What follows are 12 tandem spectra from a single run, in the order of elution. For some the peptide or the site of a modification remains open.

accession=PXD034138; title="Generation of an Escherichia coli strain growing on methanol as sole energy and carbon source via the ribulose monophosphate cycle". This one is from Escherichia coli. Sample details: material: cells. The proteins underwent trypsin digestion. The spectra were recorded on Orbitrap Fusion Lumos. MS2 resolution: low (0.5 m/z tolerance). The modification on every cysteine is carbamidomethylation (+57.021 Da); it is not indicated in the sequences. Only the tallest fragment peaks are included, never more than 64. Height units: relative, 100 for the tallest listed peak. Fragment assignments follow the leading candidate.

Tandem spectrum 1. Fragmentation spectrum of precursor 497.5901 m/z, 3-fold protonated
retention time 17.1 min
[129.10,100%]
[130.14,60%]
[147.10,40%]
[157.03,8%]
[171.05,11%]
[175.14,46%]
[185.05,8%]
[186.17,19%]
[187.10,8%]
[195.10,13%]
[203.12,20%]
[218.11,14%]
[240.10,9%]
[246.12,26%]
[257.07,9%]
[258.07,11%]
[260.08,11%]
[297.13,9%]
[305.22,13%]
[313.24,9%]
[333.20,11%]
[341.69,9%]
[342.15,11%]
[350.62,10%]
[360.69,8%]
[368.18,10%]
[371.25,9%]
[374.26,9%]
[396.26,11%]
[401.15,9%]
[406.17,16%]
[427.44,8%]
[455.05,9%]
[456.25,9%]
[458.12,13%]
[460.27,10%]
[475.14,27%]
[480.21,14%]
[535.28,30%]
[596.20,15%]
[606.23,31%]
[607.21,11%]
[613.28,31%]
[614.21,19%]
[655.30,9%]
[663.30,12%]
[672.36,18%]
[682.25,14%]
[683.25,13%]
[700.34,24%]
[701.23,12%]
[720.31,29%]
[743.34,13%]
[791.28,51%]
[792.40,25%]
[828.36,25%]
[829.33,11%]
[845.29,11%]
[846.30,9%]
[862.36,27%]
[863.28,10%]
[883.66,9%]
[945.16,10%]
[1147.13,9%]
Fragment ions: 147.10 y1, 218.11 y2, 305.22 y3, 406.17 y4, 535.28 y5, 663.30 y6, 720.31 y7, 360.69 y7²⁺, 791.28 y8, 157.03 b1, 313.24 b2, 613.28 b5, 700.34 b6, 828.36 b8, 596.20 b5-NH3, 682.25 b6-H2O, 672.36 a6, 129.10 a1 or y1-H2O, 350.62 b6²⁺ or y11³⁺, 396.26 y8²⁺ or b11³⁺, 701.23 b6 iso1, 792.40 y8 iso1, 829.33 b8 iso1
Possible peptides:
#1 [+43.0058]-LREGNSAGKETSAK, probability 0.80

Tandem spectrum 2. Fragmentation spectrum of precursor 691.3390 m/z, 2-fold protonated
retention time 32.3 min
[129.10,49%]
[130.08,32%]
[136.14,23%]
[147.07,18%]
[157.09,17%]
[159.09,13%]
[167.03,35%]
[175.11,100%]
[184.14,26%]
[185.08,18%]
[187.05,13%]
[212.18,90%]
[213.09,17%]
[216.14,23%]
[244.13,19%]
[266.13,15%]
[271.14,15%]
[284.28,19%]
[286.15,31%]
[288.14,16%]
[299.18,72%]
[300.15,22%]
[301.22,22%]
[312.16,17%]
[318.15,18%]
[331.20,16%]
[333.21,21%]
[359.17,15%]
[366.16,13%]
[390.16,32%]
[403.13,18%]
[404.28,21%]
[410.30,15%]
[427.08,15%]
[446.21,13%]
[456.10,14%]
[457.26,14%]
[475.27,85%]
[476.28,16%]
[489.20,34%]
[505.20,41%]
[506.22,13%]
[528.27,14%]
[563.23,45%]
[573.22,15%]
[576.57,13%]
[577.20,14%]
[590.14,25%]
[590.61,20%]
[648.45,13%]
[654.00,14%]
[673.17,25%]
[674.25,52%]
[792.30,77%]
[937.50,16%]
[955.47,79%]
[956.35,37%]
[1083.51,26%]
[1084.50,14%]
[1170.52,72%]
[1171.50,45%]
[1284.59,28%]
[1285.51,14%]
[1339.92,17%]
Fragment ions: 175.11 y1, 404.28 y3, 475.27 y4, 955.47 y8, 1083.51 y9, 1170.52 y10, 1284.59 y11, 212.18 b2, 299.18 b3, 427.08 b4, 590.14 b5, 157.09 y1-H2O, 286.15 y2-NH3, 573.22 b5-NH3, 673.17 b6-H2O, 184.14 a2, 271.14 a3, 792.30 y7 or b7, 136.14 imm. Y, 476.28 y4 iso1, 956.35 y8 iso1, 1084.50 y9 iso1, 1171.50 y10 iso1, 1285.51 y11 iso1
Possible peptides:
#1 PNSQYTTDATKR, probability 0.99

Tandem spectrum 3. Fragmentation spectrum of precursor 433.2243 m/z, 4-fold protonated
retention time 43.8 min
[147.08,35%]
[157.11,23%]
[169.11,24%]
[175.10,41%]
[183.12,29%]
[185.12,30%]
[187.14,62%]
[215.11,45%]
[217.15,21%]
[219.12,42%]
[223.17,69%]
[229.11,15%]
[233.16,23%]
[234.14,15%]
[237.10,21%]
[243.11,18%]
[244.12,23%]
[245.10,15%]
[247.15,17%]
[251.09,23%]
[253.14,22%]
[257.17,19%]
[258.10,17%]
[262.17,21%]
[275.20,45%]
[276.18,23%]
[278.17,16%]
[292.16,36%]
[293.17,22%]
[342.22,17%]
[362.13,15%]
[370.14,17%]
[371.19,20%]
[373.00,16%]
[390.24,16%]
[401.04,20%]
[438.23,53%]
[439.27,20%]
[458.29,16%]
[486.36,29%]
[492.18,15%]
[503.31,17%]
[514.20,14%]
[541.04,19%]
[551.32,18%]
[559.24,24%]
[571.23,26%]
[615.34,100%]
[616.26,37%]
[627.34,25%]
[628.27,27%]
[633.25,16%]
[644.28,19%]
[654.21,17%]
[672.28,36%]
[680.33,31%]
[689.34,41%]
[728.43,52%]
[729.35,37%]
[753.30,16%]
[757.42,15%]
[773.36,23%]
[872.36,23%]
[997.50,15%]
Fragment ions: 147.08 y1, 275.20 y2, 438.23 y3, 551.32 y4, 680.33 y5, 215.11 b2, 371.19 b3, 615.34 b5, 672.28 b6, 773.36 b7, 728.43 b12²⁺, 257.17 y2-H2O, 187.14 a2, 644.28 a6, 439.27 y3 iso1, 616.26 b5 iso1
Possible peptides:
#1 TLREN[+0.9840]GTYNEIYKK, probability 0.95

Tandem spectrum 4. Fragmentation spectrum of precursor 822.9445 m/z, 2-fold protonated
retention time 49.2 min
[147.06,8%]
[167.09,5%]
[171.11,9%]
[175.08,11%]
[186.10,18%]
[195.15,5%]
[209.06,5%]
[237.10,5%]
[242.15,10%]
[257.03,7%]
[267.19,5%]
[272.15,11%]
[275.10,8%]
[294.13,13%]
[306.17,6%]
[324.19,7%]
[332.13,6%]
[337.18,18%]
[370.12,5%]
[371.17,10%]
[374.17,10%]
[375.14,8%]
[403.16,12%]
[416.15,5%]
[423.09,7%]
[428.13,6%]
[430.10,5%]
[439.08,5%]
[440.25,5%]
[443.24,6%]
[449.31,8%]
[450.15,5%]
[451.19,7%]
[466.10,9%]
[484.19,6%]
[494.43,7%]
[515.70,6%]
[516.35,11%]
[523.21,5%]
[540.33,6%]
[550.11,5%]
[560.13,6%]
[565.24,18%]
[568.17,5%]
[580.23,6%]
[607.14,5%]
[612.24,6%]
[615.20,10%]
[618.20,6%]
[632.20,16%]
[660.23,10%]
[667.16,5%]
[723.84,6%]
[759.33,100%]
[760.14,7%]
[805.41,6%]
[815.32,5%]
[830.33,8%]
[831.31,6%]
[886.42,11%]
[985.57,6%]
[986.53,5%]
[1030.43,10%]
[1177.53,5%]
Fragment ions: 147.06 y1, 275.10 y2, 332.13 y3, 403.16 y4, 516.35 y5, 615.20 y6, 815.32 y8, 886.42 y9, 985.57 y10, 337.18 b3, 466.10 b4, 523.21 b5, 660.23 b6, 759.33 b7, 830.33 b8, 1030.43 b10, 565.24 b11²⁺, 632.20 a6, 760.14 b7 iso1
Possible peptides:
#1 [+43.0058]-GVHEGHVAAEVIAGKK, probability 0.85

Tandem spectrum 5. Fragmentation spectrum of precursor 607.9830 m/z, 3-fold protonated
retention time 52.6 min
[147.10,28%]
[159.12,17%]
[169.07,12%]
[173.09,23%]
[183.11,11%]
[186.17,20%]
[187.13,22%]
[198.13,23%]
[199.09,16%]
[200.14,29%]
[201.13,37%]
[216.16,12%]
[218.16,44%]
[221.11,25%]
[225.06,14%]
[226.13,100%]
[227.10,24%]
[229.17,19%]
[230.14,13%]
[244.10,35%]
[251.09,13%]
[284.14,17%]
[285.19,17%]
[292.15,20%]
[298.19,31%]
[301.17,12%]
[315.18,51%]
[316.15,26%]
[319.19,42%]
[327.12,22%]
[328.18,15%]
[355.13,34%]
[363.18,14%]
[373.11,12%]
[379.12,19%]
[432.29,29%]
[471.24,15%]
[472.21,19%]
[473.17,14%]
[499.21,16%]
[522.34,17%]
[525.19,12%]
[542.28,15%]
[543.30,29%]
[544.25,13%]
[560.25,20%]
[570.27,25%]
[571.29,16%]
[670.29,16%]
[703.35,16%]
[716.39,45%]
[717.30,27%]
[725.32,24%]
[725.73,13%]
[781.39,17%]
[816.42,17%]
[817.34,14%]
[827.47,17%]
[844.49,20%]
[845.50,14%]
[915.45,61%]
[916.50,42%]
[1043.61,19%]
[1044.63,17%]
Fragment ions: 147.10 y1, 218.16 y2, 319.19 y3, 432.29 y4, 560.25 y5, 716.39 y7, 844.49 y8, 915.45 y9, 1043.61 y10, 522.34 y10²⁺, 725.32 y14²⁺, 244.10 b3, 373.11 b4, 200.14 y2-H2O, 201.13 y2-NH3, 301.17 y3-H2O, 542.28 y5-H2O, 543.30 y5-NH3, 827.47 y8-NH3, 226.13 b3-H2O, 355.13 b4-H2O, 216.16 a3, 544.25 y5-NH3 iso1, 717.30 y7 iso1, 845.50 y8 iso1, 916.50 y9 iso1
Possible peptides:
#1 GSVEN[+0.9840]GAYKAQGVQLTAK, probability 0.95

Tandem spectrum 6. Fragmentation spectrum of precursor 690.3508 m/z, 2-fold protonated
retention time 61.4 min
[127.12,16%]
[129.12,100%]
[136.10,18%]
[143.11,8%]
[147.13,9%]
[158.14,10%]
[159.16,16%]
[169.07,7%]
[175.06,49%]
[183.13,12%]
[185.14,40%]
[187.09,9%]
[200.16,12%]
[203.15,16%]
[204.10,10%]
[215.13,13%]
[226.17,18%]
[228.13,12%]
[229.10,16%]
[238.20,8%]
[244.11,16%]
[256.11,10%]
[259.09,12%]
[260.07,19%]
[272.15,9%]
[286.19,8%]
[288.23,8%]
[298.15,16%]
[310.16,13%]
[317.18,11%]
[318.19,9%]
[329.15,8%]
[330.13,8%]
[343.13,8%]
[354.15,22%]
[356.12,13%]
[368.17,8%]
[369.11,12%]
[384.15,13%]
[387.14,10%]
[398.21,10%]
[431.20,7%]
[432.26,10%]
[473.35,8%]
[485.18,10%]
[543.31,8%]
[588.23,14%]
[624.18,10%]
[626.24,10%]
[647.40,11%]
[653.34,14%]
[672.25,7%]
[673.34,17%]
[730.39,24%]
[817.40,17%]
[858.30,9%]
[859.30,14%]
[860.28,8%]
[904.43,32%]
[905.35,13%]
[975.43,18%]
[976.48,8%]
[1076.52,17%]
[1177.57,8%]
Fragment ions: 288.23 y2, 473.35 y4, 673.34 y6, 730.39 y7, 817.40 y8, 904.43 y9, 975.43 y10, 1076.52 y11, 203.15 b2, 384.15 y3-H2O, 185.14 b2-H2O, 286.19 b3-H2O, 387.14 b4-H2O, 175.06 y1 or a2, 905.35 y9 iso1, 976.48 y10 iso1
Possible peptides:
#1 AMTTASSGSLANIR, probability 0.99

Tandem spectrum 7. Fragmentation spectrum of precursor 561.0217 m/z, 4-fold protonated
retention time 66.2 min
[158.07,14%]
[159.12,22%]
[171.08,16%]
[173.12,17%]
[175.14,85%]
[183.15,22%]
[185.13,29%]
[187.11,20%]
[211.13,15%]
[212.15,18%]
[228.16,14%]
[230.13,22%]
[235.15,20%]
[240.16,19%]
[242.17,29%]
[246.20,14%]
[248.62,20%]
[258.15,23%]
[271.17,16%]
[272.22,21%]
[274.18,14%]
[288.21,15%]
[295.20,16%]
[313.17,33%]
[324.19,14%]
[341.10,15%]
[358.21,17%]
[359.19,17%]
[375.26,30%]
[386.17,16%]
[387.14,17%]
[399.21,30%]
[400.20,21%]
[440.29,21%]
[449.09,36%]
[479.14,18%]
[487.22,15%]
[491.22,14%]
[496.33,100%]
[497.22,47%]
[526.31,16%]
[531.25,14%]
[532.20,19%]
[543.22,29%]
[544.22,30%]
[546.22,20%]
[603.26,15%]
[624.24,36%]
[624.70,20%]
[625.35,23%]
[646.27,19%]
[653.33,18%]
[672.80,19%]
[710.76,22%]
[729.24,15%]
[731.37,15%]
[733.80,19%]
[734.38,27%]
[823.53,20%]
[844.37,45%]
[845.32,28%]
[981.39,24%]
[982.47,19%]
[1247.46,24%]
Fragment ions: 175.14 y1, 399.21 y3, 496.33 y4, 248.62 y4²⁺, 375.26 y10³⁺, 844.37 b6, 981.39 b7, 491.22 b7²⁺, 1247.46 b9, 624.24 b9²⁺, 672.80 b10²⁺, 823.53 b13²⁺, 158.07 y1-NH3, 295.20 y2-NH3, 449.09 b10³⁺ or y8²⁺, 729.24 b11²⁺ or b5, 845.32 b6 iso1, 982.47 b7 iso1
Possible peptides:
#1 FRDYFDHHEPLSTVPSHR isolated at M+1, probability 0.99

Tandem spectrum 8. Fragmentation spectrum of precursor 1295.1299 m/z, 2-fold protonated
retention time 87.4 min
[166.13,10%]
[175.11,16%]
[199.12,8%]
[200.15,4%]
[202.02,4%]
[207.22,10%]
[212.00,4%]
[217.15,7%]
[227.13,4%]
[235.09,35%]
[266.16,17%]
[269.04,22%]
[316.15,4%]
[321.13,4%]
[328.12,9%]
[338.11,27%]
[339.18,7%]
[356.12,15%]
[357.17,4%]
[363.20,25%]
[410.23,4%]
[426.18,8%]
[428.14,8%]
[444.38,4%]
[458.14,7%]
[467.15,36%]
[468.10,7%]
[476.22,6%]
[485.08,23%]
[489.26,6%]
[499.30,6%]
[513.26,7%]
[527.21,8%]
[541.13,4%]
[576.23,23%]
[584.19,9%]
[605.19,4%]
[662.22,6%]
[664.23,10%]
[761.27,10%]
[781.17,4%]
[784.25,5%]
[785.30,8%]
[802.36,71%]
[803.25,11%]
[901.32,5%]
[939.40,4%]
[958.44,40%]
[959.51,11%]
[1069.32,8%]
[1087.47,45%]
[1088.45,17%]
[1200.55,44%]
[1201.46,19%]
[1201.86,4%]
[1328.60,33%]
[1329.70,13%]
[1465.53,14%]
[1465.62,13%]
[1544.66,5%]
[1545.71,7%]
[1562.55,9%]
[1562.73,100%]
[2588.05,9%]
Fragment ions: 175.11 y1, 489.26 y4, 576.23 y5, 802.36 y7, 901.32 y8, 958.44 y9, 1087.47 y10, 1200.55 y11, 1328.60 y12, 1465.53 y13, 1562.73 y14, 939.40 y17²⁺, 212.00 b2, 269.04 b3, 356.12 b4, 485.08 b5, 584.19 b6, 784.25 y7-H2O, 785.30 y7-NH3, 1544.66 y14-H2O, 1545.71 y14-NH3, 338.11 b4-H2O, 467.15 b5-H2O, 781.17 b8-H2O, 328.12 a4, 803.25 y7 iso1, 959.51 y9 iso1, 1088.45 y10 iso1, 1201.46 y11 iso1, 1329.70 y12 iso1
Possible peptides:
#1 N[-17.0265]NGSEVQSLDPHKIEGVPESNISR, probability 0.35
#2 NN[-17.0265]GSEVQSLDPHKIEGVPESNISR, probability 0.35
Positional isomers that this scan does not fully resolve.

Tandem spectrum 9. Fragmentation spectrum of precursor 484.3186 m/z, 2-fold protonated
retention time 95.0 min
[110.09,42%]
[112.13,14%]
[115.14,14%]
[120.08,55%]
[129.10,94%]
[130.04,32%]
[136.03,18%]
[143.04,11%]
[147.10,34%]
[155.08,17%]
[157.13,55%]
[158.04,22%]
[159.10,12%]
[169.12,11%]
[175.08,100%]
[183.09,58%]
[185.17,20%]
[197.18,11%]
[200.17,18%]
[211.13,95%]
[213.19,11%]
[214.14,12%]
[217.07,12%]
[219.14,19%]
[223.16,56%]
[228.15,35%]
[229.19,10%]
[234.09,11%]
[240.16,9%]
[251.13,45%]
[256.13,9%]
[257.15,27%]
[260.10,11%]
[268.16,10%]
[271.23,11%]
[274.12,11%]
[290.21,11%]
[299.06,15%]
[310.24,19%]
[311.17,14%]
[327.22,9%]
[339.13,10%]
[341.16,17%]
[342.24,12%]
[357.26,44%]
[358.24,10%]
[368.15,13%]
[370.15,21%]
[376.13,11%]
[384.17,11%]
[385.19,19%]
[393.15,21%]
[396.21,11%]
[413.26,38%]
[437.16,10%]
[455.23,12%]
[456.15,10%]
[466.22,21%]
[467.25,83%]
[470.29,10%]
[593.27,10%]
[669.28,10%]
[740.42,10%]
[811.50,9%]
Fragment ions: 147.10 y1, 260.10 y2, 357.26 y3, 470.29 y4, 740.42 y7, 811.50 y8, 157.13 b1, 228.15 b2, 299.06 b3, 370.15 b4, 129.10 a1, 200.17 a2, 271.23 a3, 358.24 y3 iso1
Possible peptides:
#1 [+43.0058]-LAAAKLPIK, probability 0.90

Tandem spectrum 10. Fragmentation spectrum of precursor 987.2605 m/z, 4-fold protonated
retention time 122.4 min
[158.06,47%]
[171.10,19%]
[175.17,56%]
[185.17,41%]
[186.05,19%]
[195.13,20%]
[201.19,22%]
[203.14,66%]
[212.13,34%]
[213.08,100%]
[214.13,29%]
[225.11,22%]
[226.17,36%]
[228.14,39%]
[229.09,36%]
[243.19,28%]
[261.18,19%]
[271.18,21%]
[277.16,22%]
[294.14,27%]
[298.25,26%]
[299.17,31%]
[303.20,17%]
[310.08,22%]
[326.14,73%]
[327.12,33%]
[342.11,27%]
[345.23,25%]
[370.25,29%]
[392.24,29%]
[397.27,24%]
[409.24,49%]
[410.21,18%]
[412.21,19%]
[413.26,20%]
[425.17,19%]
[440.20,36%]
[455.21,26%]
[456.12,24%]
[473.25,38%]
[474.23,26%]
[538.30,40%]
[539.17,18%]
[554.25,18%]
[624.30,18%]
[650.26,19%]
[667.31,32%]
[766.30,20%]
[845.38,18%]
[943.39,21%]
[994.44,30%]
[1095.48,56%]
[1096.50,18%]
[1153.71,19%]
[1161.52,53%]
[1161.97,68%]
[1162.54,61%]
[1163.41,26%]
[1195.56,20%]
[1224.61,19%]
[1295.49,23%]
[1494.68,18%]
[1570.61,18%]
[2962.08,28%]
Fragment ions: 175.17 y1, 409.24 y3, 538.30 y4, 667.31 y5, 766.30 y6, 994.44 y8, 1095.48 y9, 1224.61 y10, 1295.49 y11, 1570.61 y14, 1161.97 y20²⁺, 473.25 b4, 1195.56 b12, 158.06 y1-NH3, 228.14 y2-H2O, 392.24 y3-NH3, 650.26 y5-NH3, 213.08 b2-H2O, 342.11 b3-NH3, 171.10 b3-H2O²⁺, 455.21 b4-H2O, 203.14 a2, 410.21 y3 iso1, 539.17 y4 iso1, 1096.50 y9 iso1
Possible peptides:
#1 MVKNPDIVAGVAALKDHRPYVVGFAAETNNVEEYAR isolated at M+2, probability 0.90

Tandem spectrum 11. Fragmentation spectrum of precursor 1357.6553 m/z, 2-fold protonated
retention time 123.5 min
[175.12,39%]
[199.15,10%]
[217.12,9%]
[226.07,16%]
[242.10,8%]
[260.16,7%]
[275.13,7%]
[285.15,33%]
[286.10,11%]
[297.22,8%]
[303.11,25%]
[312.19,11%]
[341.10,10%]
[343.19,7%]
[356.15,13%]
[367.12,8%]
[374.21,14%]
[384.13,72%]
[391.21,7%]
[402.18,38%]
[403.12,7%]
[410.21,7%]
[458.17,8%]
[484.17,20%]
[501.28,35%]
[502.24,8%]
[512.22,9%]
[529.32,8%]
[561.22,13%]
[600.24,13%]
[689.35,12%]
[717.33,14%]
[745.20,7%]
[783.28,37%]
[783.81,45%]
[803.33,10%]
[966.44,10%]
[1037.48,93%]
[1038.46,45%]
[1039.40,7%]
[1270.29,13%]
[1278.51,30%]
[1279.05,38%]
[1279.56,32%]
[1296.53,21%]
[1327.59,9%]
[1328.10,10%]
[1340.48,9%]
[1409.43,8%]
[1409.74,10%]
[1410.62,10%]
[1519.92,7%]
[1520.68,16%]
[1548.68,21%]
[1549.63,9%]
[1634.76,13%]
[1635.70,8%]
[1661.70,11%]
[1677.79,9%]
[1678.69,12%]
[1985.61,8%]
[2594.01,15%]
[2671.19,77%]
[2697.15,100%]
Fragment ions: 175.12 y1, 391.21 y3, 561.22 y5, 689.35 y6, 803.33 y7, 966.44 y8, 1037.48 y9, 1296.53 y12, 1409.74 y13, 783.81 y14²⁺, 1279.05 y24²⁺, 303.11 b3, 402.18 b4, 501.28 b5, 600.24 b6, 1677.79 b16, 1279.56 y12-NH3, 1548.68 y14-NH3, 285.15 b3-H2O, 384.13 b4-H2O, 484.17 b5-NH3, 275.13 a3, 374.21 a4 or y3-NH3, 403.12 b4 iso1, 502.24 b5 iso1, 1038.46 y9 iso1, 1410.62 y13 iso1, 1549.63 y14-NH3 iso1
Possible peptides:
#1 [+43.0058]-DGSVVVLGYTDRIGSDAYNQGLSER, probability 0.85

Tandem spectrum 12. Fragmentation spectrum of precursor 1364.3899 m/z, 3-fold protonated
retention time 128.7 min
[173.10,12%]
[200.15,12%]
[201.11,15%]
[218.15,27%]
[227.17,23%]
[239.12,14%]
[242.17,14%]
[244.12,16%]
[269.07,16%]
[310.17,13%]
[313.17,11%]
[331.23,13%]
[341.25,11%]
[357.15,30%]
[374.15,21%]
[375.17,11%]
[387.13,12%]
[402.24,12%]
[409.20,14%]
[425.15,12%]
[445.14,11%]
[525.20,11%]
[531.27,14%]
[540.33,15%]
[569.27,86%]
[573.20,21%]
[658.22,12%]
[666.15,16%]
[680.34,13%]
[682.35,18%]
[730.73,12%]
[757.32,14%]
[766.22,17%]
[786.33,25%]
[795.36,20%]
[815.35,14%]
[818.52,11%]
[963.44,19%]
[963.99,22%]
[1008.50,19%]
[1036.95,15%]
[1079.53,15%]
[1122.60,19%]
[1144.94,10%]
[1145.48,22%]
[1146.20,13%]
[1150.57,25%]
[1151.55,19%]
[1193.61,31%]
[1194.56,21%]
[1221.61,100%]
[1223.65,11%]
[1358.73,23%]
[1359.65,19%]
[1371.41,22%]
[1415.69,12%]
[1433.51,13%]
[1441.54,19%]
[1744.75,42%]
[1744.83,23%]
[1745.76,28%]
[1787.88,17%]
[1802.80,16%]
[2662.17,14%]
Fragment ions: 218.15 y2, 331.23 y3, 402.24 y4, 531.27 y5, 818.52 y8, 445.14 y9²⁺, 201.11 b2, 357.15 b3, 569.27 b5, 682.35 b6, 795.36 b7, 1008.50 b9, 1079.53 b10, 540.33 b10²⁺, 1150.57 b11, 1221.61 b12, 680.34 b13²⁺, 730.73 b14²⁺, 766.22 b15²⁺, 1744.75 b17, 1036.95 b20²⁺, 1145.48 b22²⁺, 1193.61 b23²⁺, 2662.17 b25, 200.15 y2-H2O, 313.17 y3-H2O, 963.44 b19-H2O²⁺, 173.10 a2, 1122.60 a11, 815.35 b16²⁺ or y23-H2O³⁺, 1151.55 b11 iso1
Possible peptides:
#1 SIRPDIIVNAAAHTAVDKAESEPEFAQLINATSVEAIAK isolated at M+1, probability 0.98